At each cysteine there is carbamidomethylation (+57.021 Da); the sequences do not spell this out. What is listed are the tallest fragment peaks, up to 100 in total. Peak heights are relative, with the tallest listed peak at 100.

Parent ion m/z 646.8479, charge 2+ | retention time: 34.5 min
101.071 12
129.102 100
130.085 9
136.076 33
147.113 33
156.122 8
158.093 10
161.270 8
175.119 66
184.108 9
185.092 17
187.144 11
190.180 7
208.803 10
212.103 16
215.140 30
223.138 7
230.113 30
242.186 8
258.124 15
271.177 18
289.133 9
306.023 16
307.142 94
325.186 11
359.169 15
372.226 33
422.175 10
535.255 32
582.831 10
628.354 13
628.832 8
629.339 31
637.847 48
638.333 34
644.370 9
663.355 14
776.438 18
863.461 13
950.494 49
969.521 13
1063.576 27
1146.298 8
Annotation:
ion	m/z
y1	147.113
y2	307.142
y3	422.175
y4	535.255
y5	663.355
y6	776.438
y7	863.461
y8	950.494
y9	1063.576
b2	230.113
y1-18	129.102
y1-17	130.085
y2-18	289.133
b2-18	212.103
b3-18	325.186
b9-17	969.521
a1	101.071
p-18(2+)	637.847
p-17(2+)	638.333
int(TL-28)	187.144
int(TL)	215.140
int(LK)	242.186
Peptide matches: {"QTLSSLKLDCK": "secure"}
PTMs: only the fixed ones
Error: +0.5 ppm
Share of listed intensity explained: 64%
Backbone bonds with an ion: 9 of 10
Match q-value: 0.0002
Measured neutral mass: 1291.681 Da

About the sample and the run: Sample organism: Homo sapiens. Sample conditions: run type: fraction series; material: kidney cortex biopsy, pooled; fraction: gel slice 14. The proteins were cleaved with trypsin. Acquisition instrument: Q Exactive HF.